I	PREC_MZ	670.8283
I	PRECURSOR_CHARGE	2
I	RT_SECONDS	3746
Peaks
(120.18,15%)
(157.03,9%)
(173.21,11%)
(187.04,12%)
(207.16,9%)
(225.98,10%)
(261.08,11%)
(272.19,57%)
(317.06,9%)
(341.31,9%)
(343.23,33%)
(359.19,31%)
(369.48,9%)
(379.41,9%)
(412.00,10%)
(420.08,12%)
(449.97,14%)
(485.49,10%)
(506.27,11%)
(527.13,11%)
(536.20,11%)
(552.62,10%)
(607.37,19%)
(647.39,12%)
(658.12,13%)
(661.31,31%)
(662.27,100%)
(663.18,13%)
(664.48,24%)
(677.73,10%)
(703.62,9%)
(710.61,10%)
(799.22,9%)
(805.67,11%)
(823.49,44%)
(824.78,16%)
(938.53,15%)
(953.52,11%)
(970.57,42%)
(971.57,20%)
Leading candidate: VGDVFSETFPSR
How sure: 0.99
Other contenders: none found
Calculated monoisotopic mass: 1339.6408 Da; Precursor error: +0.9 ppm; Cleavages seen: 6 of 11; Measured neutral mass: 1339.642 Da; Order not fixed by the main ion series: V1-D3, S6-E7, P10-R12
Assignments: {"y3": 359.19, "y4": 506.27, "y5": 607.37, "y7": 823.49, "y8": 970.57, "b3": 272.19, "y3-H2O": 341.31, "y8-NH3": 953.52, "a4": 343.23, "prec-H2O(2+)": 662.27, "F immonium": 120.18, "y8 13C": 971.57}

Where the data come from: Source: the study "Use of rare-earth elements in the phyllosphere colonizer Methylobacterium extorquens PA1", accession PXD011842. The analysed material came from Methylorubrum extorquens PA1. Sample conditions: strain: PA1; material: bacterial cells; setting: in planta (Arabidopsis thaliana phyllosphere). Protease: trypsin. MS2 spectra: HCD, acquired on Orbitrap Fusion. MS2 resolution: low (0.5 m/z tolerance).